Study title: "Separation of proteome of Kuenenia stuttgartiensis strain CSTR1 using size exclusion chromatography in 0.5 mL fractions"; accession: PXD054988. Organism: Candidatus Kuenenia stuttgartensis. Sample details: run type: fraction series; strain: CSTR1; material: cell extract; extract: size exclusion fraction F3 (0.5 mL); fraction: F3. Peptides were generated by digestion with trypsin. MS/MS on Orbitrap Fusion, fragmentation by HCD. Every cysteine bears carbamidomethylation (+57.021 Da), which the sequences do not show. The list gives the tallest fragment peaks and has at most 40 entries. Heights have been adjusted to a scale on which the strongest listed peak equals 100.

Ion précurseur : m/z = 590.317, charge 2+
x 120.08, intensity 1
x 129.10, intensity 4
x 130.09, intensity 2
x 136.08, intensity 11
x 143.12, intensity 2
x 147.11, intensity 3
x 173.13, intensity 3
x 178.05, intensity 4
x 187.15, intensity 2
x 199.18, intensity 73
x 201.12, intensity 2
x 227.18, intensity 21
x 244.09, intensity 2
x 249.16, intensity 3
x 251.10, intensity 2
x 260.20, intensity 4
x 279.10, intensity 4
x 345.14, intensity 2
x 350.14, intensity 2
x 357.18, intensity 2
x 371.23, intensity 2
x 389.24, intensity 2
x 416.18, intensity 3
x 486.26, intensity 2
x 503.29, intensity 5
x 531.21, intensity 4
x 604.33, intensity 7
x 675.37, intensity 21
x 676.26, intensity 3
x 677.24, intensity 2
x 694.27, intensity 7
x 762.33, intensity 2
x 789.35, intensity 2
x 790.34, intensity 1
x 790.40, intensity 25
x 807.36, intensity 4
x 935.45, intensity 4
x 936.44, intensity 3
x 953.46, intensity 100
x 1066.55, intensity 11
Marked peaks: 147.11 y1 | 260.20 y2 | 389.24 y3 | 503.29 y4 | 604.33 y5 | 675.37 y6 | 790.40 y7 | 953.46 y8 | 1066.55 y9 | 227.18 b2 | 129.10 y1-H2O | 130.09 y1-NH3 | 371.23 y3-H2O | 486.26 y4-NH3 | 935.45 y8-H2O | 936.44 y8-NH3 | 199.18 a2 | 244.09 internal NE | 251.10 internal YD-CO | 279.10 internal YD | 345.14 internal TNE | 350.14 internal YDA | 357.18 internal NEI | 416.18 internal ATNE | 136.08 imm(Y)
Rank 1: IIYDATNEIK
Assignment confidence: 99%
PTMs: none
Formula: C53H86N12O18
Explained intensity: 88%
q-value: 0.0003
Protein match: Translation initiation factor IF-2 (infB, Q1Q1G5)
Measured neutral mass: 1178.619 Da
Order not shown by the fragments: none